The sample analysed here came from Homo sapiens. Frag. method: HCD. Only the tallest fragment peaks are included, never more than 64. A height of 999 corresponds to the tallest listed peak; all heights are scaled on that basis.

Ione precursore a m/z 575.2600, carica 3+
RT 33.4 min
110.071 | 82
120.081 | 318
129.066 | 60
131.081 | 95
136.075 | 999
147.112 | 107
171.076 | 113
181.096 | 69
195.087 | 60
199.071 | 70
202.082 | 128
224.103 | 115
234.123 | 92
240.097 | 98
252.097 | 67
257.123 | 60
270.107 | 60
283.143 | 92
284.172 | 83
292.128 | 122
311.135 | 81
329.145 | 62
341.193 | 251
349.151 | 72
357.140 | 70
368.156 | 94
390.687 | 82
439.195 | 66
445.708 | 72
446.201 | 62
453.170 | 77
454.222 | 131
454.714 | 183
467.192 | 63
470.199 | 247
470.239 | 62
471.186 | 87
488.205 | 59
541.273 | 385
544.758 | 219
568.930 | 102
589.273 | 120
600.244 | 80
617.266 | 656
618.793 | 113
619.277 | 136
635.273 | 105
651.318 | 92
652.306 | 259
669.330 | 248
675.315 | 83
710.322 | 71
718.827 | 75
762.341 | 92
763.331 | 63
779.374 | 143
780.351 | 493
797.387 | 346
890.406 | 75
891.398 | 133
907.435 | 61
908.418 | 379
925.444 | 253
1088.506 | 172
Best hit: QSASNFYQQQAEGHK at M+1
Chance of being right: 70%
Alternatives: Q(deam)SASNFYQQQAEGHK 20%
Organism: Homo sapiens | Measured neutral mass: 1722.758 Da (M+1 peak)
Labelled peaks (best match): imm(H) at 110.071, imm(F) at 120.081, imm(Y) at 136.075, y1 at 147.112, int(GH) at 195.087, b2-NH3 at 199.071, int(SN) at 202.082, int(QQ) at 257.123, b3-NH3 at 270.107, y2 at 284.172, int(YQ) at 292.128, int(QAE-H2O) at 311.135, int(QAE) at 329.145, y3 at 341.193, int(SNF) at 349.151, b4-NH3 at 357.140, y7-NH3++ at 390.687, int(FYQ) at 439.195, y8-H2O++ at 454.222, y8-NH3++ at 454.714, b5-H2O at 470.199, y4 at 470.239, b5-NH3 at 471.186, b5 at 488.205, y5 at 541.273, y9++ at 544.758, p-H2O+++ at 568.930, b6-H2O at 617.266, b6 at 635.273, y6-H2O at 651.318, y6-NH3 at 652.306, y6 at 669.330, y11++ at 675.315, y12-NH3++ at 710.322, y12++ at 718.827, y7-H2O at 779.374, y7-NH3 at 780.351, y7 at 797.387, y8-H2O at 907.435, y8-NH3 at 908.418, y8 at 925.444, y9 at 1088.506